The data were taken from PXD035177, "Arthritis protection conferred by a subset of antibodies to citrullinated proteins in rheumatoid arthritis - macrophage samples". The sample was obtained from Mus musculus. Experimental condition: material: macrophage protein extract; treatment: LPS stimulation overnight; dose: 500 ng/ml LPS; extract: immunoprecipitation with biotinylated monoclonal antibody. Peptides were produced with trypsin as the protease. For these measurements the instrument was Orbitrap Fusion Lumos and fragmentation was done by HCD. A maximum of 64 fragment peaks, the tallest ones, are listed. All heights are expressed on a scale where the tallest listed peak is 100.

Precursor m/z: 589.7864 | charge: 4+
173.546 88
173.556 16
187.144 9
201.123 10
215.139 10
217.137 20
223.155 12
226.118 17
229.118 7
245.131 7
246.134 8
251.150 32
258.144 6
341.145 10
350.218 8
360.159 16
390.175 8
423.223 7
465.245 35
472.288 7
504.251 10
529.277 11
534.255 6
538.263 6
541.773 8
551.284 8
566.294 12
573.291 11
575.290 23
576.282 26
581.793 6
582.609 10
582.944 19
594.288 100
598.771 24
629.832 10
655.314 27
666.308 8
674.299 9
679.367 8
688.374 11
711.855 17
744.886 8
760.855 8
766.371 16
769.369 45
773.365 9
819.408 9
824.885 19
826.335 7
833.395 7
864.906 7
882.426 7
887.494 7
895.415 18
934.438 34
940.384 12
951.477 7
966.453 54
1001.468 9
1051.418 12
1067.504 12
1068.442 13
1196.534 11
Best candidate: HLVDEPQN(+0.98)LIKQNC(+57.02)DQFEK
Reliability: secure, 99%
Modifications: deamidation on N8 and carbamidomethylation on C14 | Theoretical neutral mass: 2355.1165 Da | Matched intensity: 49% | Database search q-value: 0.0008 | Taxon: Bos taurus
Explained peaks:
201.123	internal-N(+0.98)L-CO
223.155	a2
226.118	internal-PQ
229.118	internal-N(+0.98)L
251.150	b2
258.144	y2-H2O
341.145	internal-PQN(+0.98)
350.218	b3
423.223	y3
465.245	b4
534.255	y4-NH3
551.284	y4
566.294	a5
576.282	b5-H2O
594.288	b5
598.771	y9^2
655.314	y10^2
666.308	y5
711.855	y11^2
760.855	y12-NH3^2
769.369	y12^2
824.885	y13-NH3^2
826.335	y6
833.395	y13^2
940.384	y7
1051.418	y8-NH3
1068.442	y8
1196.534	y9